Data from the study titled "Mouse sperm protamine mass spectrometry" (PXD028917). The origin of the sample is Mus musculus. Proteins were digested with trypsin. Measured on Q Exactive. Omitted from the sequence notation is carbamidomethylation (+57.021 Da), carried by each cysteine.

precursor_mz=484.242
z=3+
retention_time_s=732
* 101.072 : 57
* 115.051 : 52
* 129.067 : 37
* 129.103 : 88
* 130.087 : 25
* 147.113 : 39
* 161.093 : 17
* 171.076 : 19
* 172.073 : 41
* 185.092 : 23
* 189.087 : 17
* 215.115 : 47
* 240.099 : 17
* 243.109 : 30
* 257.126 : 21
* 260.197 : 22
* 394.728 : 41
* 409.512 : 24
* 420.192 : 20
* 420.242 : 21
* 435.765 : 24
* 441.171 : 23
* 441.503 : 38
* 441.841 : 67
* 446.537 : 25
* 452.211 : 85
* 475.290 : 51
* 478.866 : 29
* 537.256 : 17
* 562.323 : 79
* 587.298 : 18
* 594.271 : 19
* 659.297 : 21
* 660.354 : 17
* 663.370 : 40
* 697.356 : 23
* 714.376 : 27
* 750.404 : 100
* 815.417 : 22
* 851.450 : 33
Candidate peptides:
- GGGAQQTTSTSSQLK | 0.99
Chemical formula: C57H99N19O25 | Intensity explained: 53% | Backbone bonds with an ion: 11 of 14 | Protein: Uncharacterized protein CXorf65 homolog (Gm614, Q3V2K1) | Precursor neutral mass: 1449.704 Da | Stretches of unproven order: Q5-T7, S12-Q13
Peak assignments:
101.072 Q immonium
115.051 b2
129.103 y1-H2O
130.087 y1-NH3
147.113 y1
172.073 b3
215.115 a4
243.109 b4
257.126 internal GAQ
260.197 y2
475.290 y4
562.323 y5
663.370 y6
697.356 y14(2+)
750.404 y7
851.450 y8